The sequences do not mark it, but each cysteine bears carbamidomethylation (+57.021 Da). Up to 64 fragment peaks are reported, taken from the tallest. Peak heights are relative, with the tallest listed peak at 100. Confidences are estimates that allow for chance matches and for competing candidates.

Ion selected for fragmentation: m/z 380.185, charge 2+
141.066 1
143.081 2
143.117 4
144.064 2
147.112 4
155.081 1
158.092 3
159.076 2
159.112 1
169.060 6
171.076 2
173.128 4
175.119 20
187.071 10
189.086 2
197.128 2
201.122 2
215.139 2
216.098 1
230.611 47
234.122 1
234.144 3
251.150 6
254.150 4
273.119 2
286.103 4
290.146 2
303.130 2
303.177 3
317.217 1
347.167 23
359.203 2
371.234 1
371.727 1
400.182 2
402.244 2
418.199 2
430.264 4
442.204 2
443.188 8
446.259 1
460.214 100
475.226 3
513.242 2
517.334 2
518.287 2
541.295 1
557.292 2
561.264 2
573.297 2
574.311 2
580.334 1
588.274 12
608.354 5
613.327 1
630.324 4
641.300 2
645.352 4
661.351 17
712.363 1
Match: EGLP(+15.99)GDR, 0.90
Modifications: oxidation on P4 | Molecular formula: C30H50N10O13 | Calculated mass: 758.3559 Da | Matched intensity: 67% | Bonds covered: 6 of 6 | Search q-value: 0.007 | Organism: Homo sapiens
Ion assignments:
175.119 → y1
290.146 → y2
347.167 → y3
460.214 → y4
230.611 → y4(2+)
573.297 → y5
630.324 → y6
187.071 → b2
158.092 → y1-NH3
273.119 → y2-NH3
442.204 → y4-H2O
443.188 → y4-NH3
169.060 → b2-H2O
159.076 → a2
143.081 → int. P(+15.99)G-CO
171.076 → int. P(+15.99)G
286.103 → int. P(+15.99)GD

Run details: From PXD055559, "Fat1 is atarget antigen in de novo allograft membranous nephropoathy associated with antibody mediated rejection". In terms of species, the sample is from Homo sapiens. The sample was digested using trypsin. Source instrument: Q Exactive.